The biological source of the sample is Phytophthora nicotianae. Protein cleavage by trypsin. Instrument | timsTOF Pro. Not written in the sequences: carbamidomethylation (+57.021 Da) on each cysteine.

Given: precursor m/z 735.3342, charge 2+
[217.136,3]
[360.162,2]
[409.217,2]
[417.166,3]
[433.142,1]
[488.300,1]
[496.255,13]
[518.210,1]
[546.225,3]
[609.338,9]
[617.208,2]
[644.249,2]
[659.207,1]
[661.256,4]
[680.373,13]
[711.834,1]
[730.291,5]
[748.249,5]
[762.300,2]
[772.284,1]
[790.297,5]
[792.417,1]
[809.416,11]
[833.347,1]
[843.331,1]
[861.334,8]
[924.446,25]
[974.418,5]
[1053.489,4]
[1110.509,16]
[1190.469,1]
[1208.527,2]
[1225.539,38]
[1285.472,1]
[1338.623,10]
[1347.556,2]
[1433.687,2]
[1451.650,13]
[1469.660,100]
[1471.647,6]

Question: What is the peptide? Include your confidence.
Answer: MIDGEDEAISFSR
Assignment confidence: confident

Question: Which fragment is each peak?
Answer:
217.14: a2
360.16: b3
409.22: y3
496.26: y4
546.23: b5
609.34: y5
661.26: b6
680.37: y6
762.30: a7
772.28: b7-H2O
790.30: b7
809.42: y7
843.33: b8-H2O
861.33: b8
924.45: y8
974.42: b9
1053.49: y9
1110.51: y10
1208.53: b11
1225.54: y11
1338.62: y12
1469.66: precursor